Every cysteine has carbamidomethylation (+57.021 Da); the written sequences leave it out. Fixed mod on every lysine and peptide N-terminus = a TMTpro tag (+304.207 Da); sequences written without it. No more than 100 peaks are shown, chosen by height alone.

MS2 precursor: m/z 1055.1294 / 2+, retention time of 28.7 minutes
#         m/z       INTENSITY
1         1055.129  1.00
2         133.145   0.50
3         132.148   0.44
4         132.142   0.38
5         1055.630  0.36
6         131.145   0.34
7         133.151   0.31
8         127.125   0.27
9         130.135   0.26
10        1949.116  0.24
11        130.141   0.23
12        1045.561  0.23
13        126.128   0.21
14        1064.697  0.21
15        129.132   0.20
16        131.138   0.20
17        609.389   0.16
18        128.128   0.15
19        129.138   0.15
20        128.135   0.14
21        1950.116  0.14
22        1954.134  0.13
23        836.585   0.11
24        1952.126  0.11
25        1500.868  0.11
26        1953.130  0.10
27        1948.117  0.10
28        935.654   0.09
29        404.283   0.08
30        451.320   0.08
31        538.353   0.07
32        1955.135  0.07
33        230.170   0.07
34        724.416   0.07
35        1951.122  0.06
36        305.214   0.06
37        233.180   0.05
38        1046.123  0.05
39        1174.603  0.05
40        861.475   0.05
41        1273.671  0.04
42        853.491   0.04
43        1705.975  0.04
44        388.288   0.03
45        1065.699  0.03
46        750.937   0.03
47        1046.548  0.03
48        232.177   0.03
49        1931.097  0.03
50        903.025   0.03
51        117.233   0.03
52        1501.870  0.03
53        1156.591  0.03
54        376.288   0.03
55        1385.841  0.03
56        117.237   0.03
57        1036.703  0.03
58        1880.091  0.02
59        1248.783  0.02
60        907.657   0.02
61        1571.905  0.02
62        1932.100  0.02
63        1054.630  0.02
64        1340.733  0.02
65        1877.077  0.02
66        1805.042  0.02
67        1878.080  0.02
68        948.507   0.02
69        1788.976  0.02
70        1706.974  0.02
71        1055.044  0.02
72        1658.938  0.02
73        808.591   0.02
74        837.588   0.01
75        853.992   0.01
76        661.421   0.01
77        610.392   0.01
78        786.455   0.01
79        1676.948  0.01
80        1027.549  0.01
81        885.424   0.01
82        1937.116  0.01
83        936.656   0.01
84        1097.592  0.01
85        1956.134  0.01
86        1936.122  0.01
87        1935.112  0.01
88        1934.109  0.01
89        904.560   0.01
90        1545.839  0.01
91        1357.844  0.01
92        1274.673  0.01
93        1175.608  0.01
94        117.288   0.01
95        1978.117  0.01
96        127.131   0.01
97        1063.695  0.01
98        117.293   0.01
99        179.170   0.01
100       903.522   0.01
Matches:
#1 VKVEPSHDASK	99%
Modifications: only the fixed ones
Formula: C75[13C]21H160N18[15N]6O27
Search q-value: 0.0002
Taxon: Homo sapiens
Measured neutral mass: 2108.244 Da
Annotation:
- 126.128: reporter ion
- 127.125: reporter ion
- 127.131: reporter ion
- 128.128: reporter ion
- 128.135: reporter ion
- 129.132: reporter ion
- 129.138: reporter ion
- 130.135: reporter ion
- 130.141: reporter ion
- 131.138: reporter ion
- 131.145: reporter ion
- 132.142: reporter ion
- 132.148: reporter ion
- 133.145: reporter ion
- 133.151: reporter ion
- 305.214: tag ion
- 376.288: a1
- 404.283: b1
- 451.320: y1
- 538.353: y2
- 609.389: y3
- 610.392: y3 isotope
- 661.421: internal KVE
- 724.416: y4
- 750.937: b8 2+
- 786.455: b9 2+
- 808.591: a2
- 836.585: b2
- 837.588: b2 isotope
- 853.491: y10 2+
- 853.992: y10 2+ isotope
- 861.475: y5
- 907.657: a3
- 935.654: b3
- 936.656: b3 isotope
- 948.507: y6
- 1027.549: y7-H2O
- 1036.703: a4
- 1045.561: y7
- 1046.123: precursor-H2O 2+
- 1055.129: precursor 2+
- 1055.630: precursor 2+ isotope
- 1064.697: b4
- 1065.699: b4 isotope
- 1156.591: y8-H2O
- 1174.603: y8
- 1175.608: y8 isotope
- 1248.783: b6
- 1273.671: y9
- 1274.673: y9 isotope
- 1357.844: a7
- 1385.841: b7
- 1500.868: b8
- 1501.870: b8 isotope
- 1571.905: b9
- 1658.938: b10
- 1705.975: y10
- 1706.974: y10 isotope

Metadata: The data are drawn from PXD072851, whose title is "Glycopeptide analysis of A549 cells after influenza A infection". Recorded for this sample: organism: Homo sapiens; influenza A virus; strain: A549; material: cells; fraction: F14. Digestion of the proteins employed trypsin. Ion dissociation was performed by HCD.